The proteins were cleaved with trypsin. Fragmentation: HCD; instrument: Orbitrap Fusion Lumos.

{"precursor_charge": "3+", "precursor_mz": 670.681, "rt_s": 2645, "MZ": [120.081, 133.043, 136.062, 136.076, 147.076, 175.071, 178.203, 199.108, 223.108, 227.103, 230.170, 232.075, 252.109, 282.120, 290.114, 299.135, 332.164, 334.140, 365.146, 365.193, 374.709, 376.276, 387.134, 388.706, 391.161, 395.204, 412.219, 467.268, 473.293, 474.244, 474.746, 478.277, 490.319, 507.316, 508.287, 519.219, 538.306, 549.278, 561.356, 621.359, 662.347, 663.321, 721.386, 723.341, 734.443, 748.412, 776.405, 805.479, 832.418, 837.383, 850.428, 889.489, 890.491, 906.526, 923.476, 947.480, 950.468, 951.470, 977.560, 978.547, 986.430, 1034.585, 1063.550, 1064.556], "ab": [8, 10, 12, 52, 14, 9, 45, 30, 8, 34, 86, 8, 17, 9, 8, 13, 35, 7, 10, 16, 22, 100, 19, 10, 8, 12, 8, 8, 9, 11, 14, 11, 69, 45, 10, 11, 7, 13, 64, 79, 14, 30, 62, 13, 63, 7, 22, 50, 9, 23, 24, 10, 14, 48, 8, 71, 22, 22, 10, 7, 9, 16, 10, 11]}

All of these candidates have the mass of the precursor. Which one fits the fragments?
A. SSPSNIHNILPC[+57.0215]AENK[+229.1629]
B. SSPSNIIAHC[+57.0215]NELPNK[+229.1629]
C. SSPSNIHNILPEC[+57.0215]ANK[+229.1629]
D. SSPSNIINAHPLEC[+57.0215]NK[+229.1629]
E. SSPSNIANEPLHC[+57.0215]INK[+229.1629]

Select C (SSPSNIHNILPEC[+57.0215]ANK[+229.1629]).

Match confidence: almost certain
Peaks accounted for: 376.276 (y1), 490.319 (y2), 561.356 (y3), 721.386 (y4), 850.428 (y5), 947.480 (y6), 474.244 (y6++), 175.071 (b2), 723.341 (b7), 837.383 (b8), 950.468 (b9), 1063.550 (b10), 473.293 (y2-NH3), 832.418 (y5-H2O), 147.076 (a2), 299.135 (PSN internal), 365.193 (NIH internal), 387.134 (PEC[+57.0215] internal), 412.219 (PSNI internal), 478.277 (IHNI internal), 549.278 (PSNIH internal), 663.321 (PSNIHN internal), 133.043 (imm. C(cam)), 230.170 (cleaved tag), 951.470 (b9 isotope), 1064.556 (b10 isotope)